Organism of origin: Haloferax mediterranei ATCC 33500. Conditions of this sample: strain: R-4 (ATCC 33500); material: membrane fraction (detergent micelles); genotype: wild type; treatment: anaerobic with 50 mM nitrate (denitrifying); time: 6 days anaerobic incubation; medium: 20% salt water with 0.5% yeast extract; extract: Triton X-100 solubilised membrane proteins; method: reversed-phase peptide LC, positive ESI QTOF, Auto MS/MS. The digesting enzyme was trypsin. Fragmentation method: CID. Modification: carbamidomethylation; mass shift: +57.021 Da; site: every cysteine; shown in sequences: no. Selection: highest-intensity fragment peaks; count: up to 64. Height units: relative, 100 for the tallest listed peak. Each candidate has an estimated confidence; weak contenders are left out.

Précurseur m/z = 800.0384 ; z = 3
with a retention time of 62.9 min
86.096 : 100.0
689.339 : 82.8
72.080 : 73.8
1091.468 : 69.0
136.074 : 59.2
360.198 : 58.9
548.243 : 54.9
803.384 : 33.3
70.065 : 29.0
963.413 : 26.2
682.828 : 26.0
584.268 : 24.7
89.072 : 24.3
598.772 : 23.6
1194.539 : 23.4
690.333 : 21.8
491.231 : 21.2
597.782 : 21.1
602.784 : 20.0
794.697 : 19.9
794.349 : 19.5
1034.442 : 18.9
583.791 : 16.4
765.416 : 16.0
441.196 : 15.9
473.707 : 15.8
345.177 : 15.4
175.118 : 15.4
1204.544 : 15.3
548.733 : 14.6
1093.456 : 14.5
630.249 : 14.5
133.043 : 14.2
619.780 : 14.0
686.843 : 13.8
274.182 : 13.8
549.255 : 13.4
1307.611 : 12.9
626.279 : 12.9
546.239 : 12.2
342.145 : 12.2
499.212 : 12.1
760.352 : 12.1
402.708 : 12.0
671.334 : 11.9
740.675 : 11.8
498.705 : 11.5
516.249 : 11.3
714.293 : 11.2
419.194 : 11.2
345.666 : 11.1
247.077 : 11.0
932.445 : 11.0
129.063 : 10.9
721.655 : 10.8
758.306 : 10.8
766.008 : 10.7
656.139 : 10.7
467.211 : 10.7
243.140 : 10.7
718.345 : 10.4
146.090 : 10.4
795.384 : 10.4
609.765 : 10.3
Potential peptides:
1. VDADRDPYYVLGACNPTMANR (prob. 99%)
Modified residues: only the fixed ones; Formula: C101H156N30O34S2; Calculated mass: 2397.0842 Da; Precursor mass error: +3.8 ppm; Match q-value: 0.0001; Neutral mass: 2397.093 Da
Labelled peaks: Imm-P 70.065 | Imm-V 72.080 | Imm-L/I 86.096 | Imm-C(cam) 133.043 | Imm-Y 136.074 | y1 175.118 | y6^2 345.177 | y3 360.198 | y4 491.231 | y10^2 546.239 | b9^2 548.243 | b10^2 597.782 | y11^2 602.784 | y6-H2O 671.334 | b12^2 682.828 | y6 689.339 | b13^2 718.345 | precursor-NH3^3 794.349 | y7 803.384 | y8 963.413 | y9 1034.442 | y10 1091.468 | b10 1194.539 | y11 1204.544 | b11 1307.611